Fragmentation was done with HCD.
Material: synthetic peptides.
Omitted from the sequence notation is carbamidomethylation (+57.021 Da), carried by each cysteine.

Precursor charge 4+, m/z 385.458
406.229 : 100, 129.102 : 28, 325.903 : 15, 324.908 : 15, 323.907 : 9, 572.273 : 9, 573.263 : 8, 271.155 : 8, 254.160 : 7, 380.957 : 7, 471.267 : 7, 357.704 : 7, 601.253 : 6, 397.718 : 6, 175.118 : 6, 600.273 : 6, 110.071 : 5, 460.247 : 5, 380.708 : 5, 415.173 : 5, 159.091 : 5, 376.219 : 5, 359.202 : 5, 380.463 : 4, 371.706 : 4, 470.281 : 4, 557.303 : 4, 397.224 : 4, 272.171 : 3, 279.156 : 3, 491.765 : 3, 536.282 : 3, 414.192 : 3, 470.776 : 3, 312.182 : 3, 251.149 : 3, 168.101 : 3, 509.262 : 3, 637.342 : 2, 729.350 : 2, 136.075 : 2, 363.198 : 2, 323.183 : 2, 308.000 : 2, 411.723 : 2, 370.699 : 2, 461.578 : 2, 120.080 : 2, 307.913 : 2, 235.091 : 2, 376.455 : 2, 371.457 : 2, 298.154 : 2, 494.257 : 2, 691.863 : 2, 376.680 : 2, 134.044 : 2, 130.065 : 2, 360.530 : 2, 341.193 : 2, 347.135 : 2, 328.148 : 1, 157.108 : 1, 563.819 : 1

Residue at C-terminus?
That is arginine (R).

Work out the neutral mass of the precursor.
1537.803 Da. Working: subtract the proton mass 1.00728 from the m/z, then multiply by 4.

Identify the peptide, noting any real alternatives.
RPCWKPSRPGAAR
Confidence: 99%
Next best: none close

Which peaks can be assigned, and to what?
175.118: y1+ | 471.267: y5+ | 357.704: y7++ | 406.229: y8++ | 271.155: y8+++ | 470.281: y9++ | 691.863: y12++ | 461.578: y12+++ | 254.160: b2+ | 414.192: b3+ | 600.273: b4+ | 157.108: y1-H2O+ | 397.224: y8-H2O++ | 397.718: y8-NH3++ | 572.273: a4+ | 380.957: precursor-H2O++++ | 323.183: int PSR-H2O | 341.193: int PSR | 159.091: W immonium

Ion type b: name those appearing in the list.
b2, b3 and b4.

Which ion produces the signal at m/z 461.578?
m/z 461.578 = y12+++; the last 12 residues (PCWKPSRPGAAR), charge 3+.

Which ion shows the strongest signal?
The ion y8++ gives the peak at m/z 406.229; it corresponds to the last 8 residues (PSRPGAAR), charge 2+.

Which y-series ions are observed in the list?
y1, y5, y7, y8, y9 and y12.